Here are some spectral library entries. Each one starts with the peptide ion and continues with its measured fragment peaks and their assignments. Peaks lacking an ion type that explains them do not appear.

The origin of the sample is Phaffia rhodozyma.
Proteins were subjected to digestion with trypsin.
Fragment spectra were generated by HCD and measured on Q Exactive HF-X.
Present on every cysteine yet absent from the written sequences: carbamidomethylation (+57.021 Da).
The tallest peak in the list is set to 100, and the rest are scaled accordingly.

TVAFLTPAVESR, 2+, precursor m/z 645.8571
```
120.08 / 10 (immonium F)
158.09 / 1 (y1-NH3)
169.10 / 2 (int PA)
171.11 / 3 (int VA)
173.13 / 98 (a2)
175.12 / 8 (y1)
183.11 / 1 (b2-H2O)
187.14 / 1 (int LT-CO)
191.12 / 11 (int AF-CO)
197.13 / 1 (int LT-H2O)
201.12 / 73 (b2)
215.14 / 6 (int LT)
219.11 / 18 (int AF)
233.16 / 3 (int FL-CO)
254.15 / 5 (b3-H2O)
261.16 / 5 (int FL)
262.15 / 16 (y2)
268.17 / 2 (int PAV)
272.16 / 53 (b3)
318.18 / 4 (int VAF)
329.68 / 9 (y6²⁺)
332.20 / 8 (int AFL)
344.20 / 3 (int FLT-H2O)
362.21 / 4 (int FLT)
371.20 / 2 (y7-H2O²⁺)
380.20 / 3 (y7²⁺)
391.19 / 4 (y3)
391.23 / 9 (a4)
397.21 / 2 (int PAVE)
401.22 / 5 (b4-H2O)
419.23 / 11 (b4)
427.74 / 3 (y8-H2O²⁺)
433.24 / 8 (int AFLT)
490.27 / 2 (y4)
501.27 / 2 (y9-H2O²⁺)
504.32 / 2 (a5)
514.30 / 5 (b5-H2O)
532.31 / 2 (b5)
536.79 / 5 (y10-H2O²⁺)
561.30 / 3 (y5)
615.35 / 3 (b6-H2O)
641.32 / 5 (y6-NH3)
658.35 / 100 (y6)
741.39 / 2 (y7-H2O)
742.38 / 3 (y7-NH3)
759.40 / 71 (y7)
854.47 / 4 (y8-H2O)
872.48 / 61 (y8)
1001.54 / 1 (y9-H2O)
1019.55 / 39 (y9)
1072.58 / 3 (y10-H2O)
1090.59 / 68 (y10)
```
Confidence: 0.99